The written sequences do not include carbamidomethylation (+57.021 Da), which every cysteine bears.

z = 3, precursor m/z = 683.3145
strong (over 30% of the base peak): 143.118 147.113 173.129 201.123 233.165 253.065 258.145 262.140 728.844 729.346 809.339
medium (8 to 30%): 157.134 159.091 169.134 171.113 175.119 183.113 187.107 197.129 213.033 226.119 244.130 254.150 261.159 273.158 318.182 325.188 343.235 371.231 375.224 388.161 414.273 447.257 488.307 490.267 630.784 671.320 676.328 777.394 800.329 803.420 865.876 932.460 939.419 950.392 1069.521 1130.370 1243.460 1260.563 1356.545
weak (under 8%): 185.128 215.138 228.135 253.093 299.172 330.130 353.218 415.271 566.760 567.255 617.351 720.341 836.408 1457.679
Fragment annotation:
y1 +K 147.113
y2 +D 262.140
y3 +I 375.224
y4 +L 488.307
y5 +E 617.351
y7 +AD 803.420
y8 +E 932.460
y9 +H 1069.521
y14++ 809.339
y15++ +I 865.876
y16++ +F 939.419
b2 +GI 171.113
b3 +F 318.182
y2-H2O 244.130
y14-H2O++ 800.329
a2 143.118
Interpretation: GIFICDGSQ[Deamidated]HEADELIDK
How sure: likely, 65%
Close rivals: none found
Precursor neutral mass: 2046.922 Da

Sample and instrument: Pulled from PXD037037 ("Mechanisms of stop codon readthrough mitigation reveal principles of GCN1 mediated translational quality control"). Species listed for the study: Caenorhabditis elegans and Homo sapiens. Protease for the digest: trypsin. Acquisition details: instrument Q Exactive HF, fragmentation HCD.